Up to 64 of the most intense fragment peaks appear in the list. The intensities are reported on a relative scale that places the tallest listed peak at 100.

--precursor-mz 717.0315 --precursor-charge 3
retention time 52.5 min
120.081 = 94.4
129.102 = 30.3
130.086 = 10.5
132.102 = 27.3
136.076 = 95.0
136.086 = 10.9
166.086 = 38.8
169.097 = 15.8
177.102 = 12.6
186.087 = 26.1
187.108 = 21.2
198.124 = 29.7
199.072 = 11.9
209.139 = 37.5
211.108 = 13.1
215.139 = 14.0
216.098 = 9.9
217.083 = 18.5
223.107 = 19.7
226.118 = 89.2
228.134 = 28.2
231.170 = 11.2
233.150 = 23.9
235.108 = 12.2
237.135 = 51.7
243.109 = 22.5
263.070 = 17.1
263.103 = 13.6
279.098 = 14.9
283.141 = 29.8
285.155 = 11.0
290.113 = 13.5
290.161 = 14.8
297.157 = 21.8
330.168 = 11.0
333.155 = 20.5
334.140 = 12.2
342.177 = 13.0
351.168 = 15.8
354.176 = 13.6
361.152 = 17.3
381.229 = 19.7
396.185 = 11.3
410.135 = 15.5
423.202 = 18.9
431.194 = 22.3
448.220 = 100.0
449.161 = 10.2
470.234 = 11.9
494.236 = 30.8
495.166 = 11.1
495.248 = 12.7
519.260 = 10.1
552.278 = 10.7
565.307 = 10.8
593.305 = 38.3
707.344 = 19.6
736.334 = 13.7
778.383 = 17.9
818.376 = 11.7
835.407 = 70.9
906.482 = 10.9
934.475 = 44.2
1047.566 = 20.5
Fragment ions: 166.09: y1 +F | 223.11: y2 +G | 351.17: y3 +Q | 448.22: y4 +P | 519.26: y5 +A | 237.14: b2 +HV | 423.20: b4 +AD | 494.24: b5 +A | 593.31: b6 +V | 297.16: b6 2+ | 707.34: b7 +N | 354.18: b7 2+ | 778.38: b8 +A | 835.41: b9 +G | 934.48: b10 +V | 1047.57: b11 +L | 333.16: y3-H2O | 334.14: y3-NH3 | 431.19: y4-NH3 | 290.16: b3-H2O | 818.38: b9-NH3 | 209.14: a2 | 565.31: a6 | 906.48: a10 | 169.10: int. AP | 186.09: int. NA | 198.12: int. PQ-CO | 226.12: int. PQ | 228.13: int. QV | 243.11: int. NQ | 283.14: int. PQG | 285.16: int. AVN | 342.18: int. NQV | 120.08: F immonium
Proposed sequence: HVADAVNAGVLGNANQVAPQGF
How sure: 0.99
Formula: C93H145N29O30
Calculated mass: 2148.0712 Da
Error: +0.7 ppm
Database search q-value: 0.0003
Specificity: one end was not made by the enzyme

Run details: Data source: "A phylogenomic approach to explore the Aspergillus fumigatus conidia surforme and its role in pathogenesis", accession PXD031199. The sample: material: conidial surface peptides (trypsin shaving); medium: potato dextrose agar. Digested with trypsin. For these measurements the instrument was Q Exactive HF.